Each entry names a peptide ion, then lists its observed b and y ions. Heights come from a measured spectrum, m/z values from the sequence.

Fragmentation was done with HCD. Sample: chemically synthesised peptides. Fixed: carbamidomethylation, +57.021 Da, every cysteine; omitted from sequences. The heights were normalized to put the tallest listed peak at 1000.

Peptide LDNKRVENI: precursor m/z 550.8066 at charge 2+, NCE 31
132.102  100 <y1>
229.118  270 <b2>
246.145  140 <y2>
314.182  40 <b5^2>
343.161  40 <b3>
379.730  20 <y6^2>
428.238  190 <b7^2>
436.751  520 <y7^2>
471.256  30 <b4>
485.259  250 <b8^2>
494.265  1000 <y8^2>
627.357  160 <b5>
630.357  170 <y5>
726.426  40 <b6>
758.452  110 <y6>
855.468  310 <b7>
872.495  320 <y7>
969.511  170 <b8>
987.522  360 <y8>

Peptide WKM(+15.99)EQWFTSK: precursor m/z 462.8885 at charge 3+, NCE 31
147.113  329 <y1>
234.145  566 <y2>
241.634  66 <y4^2>
296.133  118 <b4^2>
315.182  53 <b2>
334.674  26 <y5^2>
335.193  803 <y3>
360.163  26 <b5^2>
462.217  53 <b3>
482.261  1000 <y4>
591.260  118 <b4>
600.790  342 <y9^2>
668.340  605 <y5>
719.318  105 <b5>
796.399  66 <y6>
905.397  26 <b6>
925.441  79 <y7>
1072.477  53 <y8>

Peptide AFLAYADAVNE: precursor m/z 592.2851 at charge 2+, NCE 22
148.060  410 <y1>
219.113  360 <b2>
262.103  1000 <y2>
332.197  430 <b3>
361.172  80 <y3>
403.234  310 <b4>
432.209  90 <y4>
547.236  130 <y5>
566.297  200 <b5>
618.273  150 <y6>
637.334  140 <b6>
752.361  120 <b7>
781.336  180 <y7>
823.398  340 <b8>
852.373  120 <y8>
922.467  310 <b9>
965.457  80 <y9>

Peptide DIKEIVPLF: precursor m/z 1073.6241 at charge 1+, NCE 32
229.118  50 <b2>
279.170  50 <y2>
357.213  290 <b3>
376.223  290 <y3>
475.292  130 <y4>
486.256  1000 <b4>
599.340  760 <b5>
698.408  380 <b6>
795.461  40 <b7>

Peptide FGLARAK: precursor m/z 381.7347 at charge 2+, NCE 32
147.113  10 <y1>
205.097  110 <b2>
218.150  20 <y2>
279.690  50 <y5^2>
308.200  50 <y6^2>
374.251  40 <y3>
445.288  330 <y4>
545.319  20 <b5>
558.372  280 <y5>
615.394  1000 <y6>

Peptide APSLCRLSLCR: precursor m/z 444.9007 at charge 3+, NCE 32
169.097  30 <b2>
175.119  50 <y1>
335.150  10 <y2>
402.729  10 <y6^2>
448.234  10 <y3>
482.744  90 <y7^2>
535.266  30 <y4>
539.286  190 <y8^2>
582.802  1000 <y9^2>
631.329  210 <y10^2>
648.350  30 <y5>

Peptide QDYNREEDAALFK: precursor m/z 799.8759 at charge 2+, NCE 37
147.113  810 <y1>
244.093  60 <b2>
294.181  1000 <y2>
407.265  160 <y3>
478.302  90 <y4>
521.199  50 <b4>
525.710  150 <b8^2>
549.340  100 <y5>
561.228  230 <b9^2>
596.747  60 <b10^2>
677.300  80 <b5>
935.385  140 <b7>
1050.412  640 <b8>
1121.449  220 <b9>
1192.487  700 <b10>
1305.571  290 <b11>

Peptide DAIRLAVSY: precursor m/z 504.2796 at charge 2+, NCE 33
182.081  1000 <y1>
187.071  50 <b2>
269.113  730 <y2>
320.692  30 <b6^2>
456.257  160 <b4>
552.303  50 <y5>
569.341  90 <b5>
640.378  650 <b6>
708.404  80 <y6>
739.446  810 <b7>
821.488  90 <y7>
826.478  390 <b8>

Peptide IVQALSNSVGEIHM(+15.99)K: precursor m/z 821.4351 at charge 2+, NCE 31
147.113  80 <y1>
213.160  330 <b2>
294.148  350 <y2>
341.218  1000 <b3>
412.255  950 <b4>
431.207  540 <y3>
525.340  190 <b5>
544.291  250 <y4>
559.269  40 <y10^2>
612.372  60 <b6>
615.811  50 <y11^2>
651.330  80 <y12^2>
673.334  70 <y5>
715.359  240 <y13^2>
730.355  620 <y6>
764.893  90 <y14^2>
813.446  70 <b8>
829.424  190 <y7>
916.456  260 <y8>
1030.499  370 <y9>
1117.531  970 <y10>
1230.615  520 <y11>
1301.652  450 <y12>
1429.710  130 <y13>

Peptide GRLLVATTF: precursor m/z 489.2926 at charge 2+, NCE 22
166.086  1000 <y1>
267.134  680 <y2>
305.705  20 <b6^2>
356.229  60 <b7^2>
368.182  90 <y3>
406.753  60 <b8^2>
439.219  60 <y4>
440.298  70 <b4>
538.287  20 <y5>
539.366  310 <b5>
610.404  380 <b6>
711.451  780 <b7>
812.499  820 <b8>

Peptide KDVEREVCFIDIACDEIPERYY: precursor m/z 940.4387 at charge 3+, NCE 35
182.081  50 <y1>
244.129  60 <b2>
343.198  20 <b3>
345.145  20 <y2>
364.174  80 <y5^2>
428.730  20 <b7^2>
472.240  30 <b4>
501.246  160 <y3>
508.745  170 <b8^2>
582.279  240 <b9^2>
628.341  20 <b5>
630.288  50 <y4>
638.821  100 <b10^2>
696.335  720 <b11^2>
727.341  1000 <y5>
752.877  70 <b12^2>
757.384  50 <b6>
788.395  60 <b13^2>
840.425  200 <y6>
856.452  80 <b7>
925.924  20 <b15^2>
969.468  190 <y7>
990.445  30 <b16^2>
1016.483  40 <b8>
1084.495  140 <y8>
1163.551  70 <b9>
1244.525  190 <y9>
1276.635  30 <b10>
1315.562  170 <y10>
1391.662  110 <b11>
1428.646  30 <y11>
1543.673  20 <y12>

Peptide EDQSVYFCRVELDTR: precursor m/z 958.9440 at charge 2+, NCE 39
175.119  140 <y1>
245.077  10 <b2>
276.167  1000 <y2>
373.135  40 <b3>
391.194  10 <y3>
460.167  30 <b4>
504.278  30 <y4>
633.320  20 <y5>
732.389  20 <y6>
836.909  50 <y13^2>
1641.721  50 <b13>

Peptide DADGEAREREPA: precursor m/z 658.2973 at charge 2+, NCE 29
187.071  20 <b2>
187.108  70 <y2>
302.098  20 <b3>
414.720  140 <y7^2>
472.251  40 <y4>
488.162  10 <b5>
500.726  50 <b9^2>
507.752  1000 <y9^2>
565.247  310 <b10^2>
600.784  560 <y11^2>
601.294  230 <y5>
613.773  20 <b11^2>
715.301  10 <b7>
844.343  20 <b8>

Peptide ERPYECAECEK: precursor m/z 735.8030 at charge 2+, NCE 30
147.113  490 <y1>
276.155  280 <y2>
286.151  620 <b2>
418.174  100 <b6^2>
436.186  630 <y3>
453.692  30 <b7^2>
518.214  110 <b8^2>
546.267  70 <b4>
565.229  170 <y4>
593.231  330 <y9^2>
598.229  50 <b9^2>
636.266  130 <y5>
662.750  120 <b10^2>
671.282  1000 <y10^2>
675.310  280 <b5>
796.296  230 <y6>
835.340  180 <b6>
906.377  320 <b7>
925.339  100 <y7>
1035.420  960 <b8>
1088.402  60 <y8>
1185.455  800 <y9>
1195.451  340 <b9>
1324.493  540 <b10>